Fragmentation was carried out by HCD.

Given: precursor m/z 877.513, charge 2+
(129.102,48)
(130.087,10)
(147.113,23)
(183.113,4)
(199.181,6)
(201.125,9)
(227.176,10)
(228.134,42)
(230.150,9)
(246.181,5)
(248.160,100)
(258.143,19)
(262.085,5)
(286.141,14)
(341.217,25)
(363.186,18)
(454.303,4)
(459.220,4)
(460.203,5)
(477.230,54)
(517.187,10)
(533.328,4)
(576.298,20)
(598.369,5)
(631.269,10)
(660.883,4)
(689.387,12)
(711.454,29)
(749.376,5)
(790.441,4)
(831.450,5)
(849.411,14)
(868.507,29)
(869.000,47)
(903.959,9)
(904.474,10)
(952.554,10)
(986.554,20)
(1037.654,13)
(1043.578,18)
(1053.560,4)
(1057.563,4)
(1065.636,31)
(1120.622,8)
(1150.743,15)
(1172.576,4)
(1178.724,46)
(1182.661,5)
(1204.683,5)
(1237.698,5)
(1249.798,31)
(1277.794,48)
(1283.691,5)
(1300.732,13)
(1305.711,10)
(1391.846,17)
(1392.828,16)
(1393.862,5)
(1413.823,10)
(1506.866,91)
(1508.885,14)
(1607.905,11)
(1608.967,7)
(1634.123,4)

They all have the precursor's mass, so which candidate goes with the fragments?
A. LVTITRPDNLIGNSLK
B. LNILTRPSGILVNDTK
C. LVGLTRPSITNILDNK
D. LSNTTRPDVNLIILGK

Answer: B (LNILTRPSGILVNDTK). Count the b and y ions that match: 2 for A, 21 for B, 2 for C and 3 for D.

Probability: 99%
Ions assigned: 147.113 y1, 248.160 y2, 363.186 y3, 477.230 y4, 576.298 y5, 689.387 y6, 1043.578 y10, 1300.732 y12, 1413.823 y13, 228.134 b2, 341.217 b3, 454.303 b4, 711.454 b6, 952.554 b9, 1065.636 b10, 533.328 b10++, 1178.724 b11, 1277.794 b12, 1391.846 b13, 1506.866 b14, 1607.905 b15, 129.102 y1-H2O, 130.087 y1-NH3, 230.150 y2-H2O, 459.220 y4-H2O, 460.203 y4-NH3, 1182.661 y11-NH3, 1283.691 y12-NH3, 1508.885 y14-H2O, 1249.798 a12, 868.507 prec-H2O++, 869.000 prec-NH3++, 199.181 int(IL-CO), 227.176 int(IL), 258.143 int(SGI)